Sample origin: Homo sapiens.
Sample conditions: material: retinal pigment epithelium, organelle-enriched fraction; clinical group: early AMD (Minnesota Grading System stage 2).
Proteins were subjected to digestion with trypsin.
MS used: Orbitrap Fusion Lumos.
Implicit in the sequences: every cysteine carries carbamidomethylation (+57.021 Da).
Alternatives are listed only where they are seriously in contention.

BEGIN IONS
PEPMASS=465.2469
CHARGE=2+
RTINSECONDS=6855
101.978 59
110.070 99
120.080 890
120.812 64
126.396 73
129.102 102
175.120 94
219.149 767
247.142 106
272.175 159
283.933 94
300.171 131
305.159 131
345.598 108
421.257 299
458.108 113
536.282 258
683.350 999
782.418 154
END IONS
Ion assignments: 175.12 -> y1, 421.26 -> y3, 536.28 -> y4, 683.35 -> y5, 782.42 -> y6, 247.14 -> b2, 305.16 -> y2-NH3, 219.15 -> a2, 120.08 -> immonium F
Best candidate: FVFDVFR 99%
Molecular formula: C47H64N10O10
Matched intensity: 79%
Cleavages seen: 5 of 6
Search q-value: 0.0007
Protein: UDP-N-acetylhexosamine pyrophosphorylase-like protein 1 (UAP1L1, Q3KQV9)
Residues: 384-390
Residues the ladder does not order: V5-F6